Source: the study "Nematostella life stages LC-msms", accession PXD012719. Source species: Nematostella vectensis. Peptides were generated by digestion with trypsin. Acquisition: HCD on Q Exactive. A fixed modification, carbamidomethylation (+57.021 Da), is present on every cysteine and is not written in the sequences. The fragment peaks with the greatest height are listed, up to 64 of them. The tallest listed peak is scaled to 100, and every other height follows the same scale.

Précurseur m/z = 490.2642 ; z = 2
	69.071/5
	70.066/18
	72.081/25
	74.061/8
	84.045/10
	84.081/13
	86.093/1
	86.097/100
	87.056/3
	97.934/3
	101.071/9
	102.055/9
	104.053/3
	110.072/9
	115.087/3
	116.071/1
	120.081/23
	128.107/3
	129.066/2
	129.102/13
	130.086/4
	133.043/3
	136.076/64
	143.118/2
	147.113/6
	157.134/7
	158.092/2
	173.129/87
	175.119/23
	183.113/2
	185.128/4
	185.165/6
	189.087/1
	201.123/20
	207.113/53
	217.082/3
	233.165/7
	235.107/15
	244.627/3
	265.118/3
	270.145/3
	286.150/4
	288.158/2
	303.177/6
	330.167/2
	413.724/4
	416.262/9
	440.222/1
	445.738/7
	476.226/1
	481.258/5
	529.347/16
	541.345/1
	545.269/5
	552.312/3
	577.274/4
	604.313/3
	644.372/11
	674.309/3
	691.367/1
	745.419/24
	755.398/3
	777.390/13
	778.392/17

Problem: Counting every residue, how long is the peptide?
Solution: Number of residues: 8.

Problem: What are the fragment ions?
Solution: y(1) +R 175.12, y(2) +Q 303.18, y(3) +L 416.26, y(4) +L 529.35, y(5) +D 644.37, y(6) +T 745.42, b(2) +AY 235.11, y(1)-NH3 158.09, y(2)-NH3 286.15, y(7)-H2O²⁺ 445.74, a(2) 207.11, precursor-H2O²⁺ 481.26, int(TD-CO) 189.09, int(TD) 217.08, int(YT) 265.12, int(TDL) 330.17, immonium T 74.06, immonium Q-NH3 84.05, immonium L/I 86.10, immonium Q 101.07, immonium Y 136.08

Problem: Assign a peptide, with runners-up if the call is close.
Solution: AYTDLLQR [almost certain, 99%]

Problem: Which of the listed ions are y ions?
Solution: y1, y2, y3, y4, y5 and y6.

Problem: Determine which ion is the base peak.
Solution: The peak at m/z 86.097 belongs to immonium L/I, i.e. the immonium ion of leucine or isoleucine.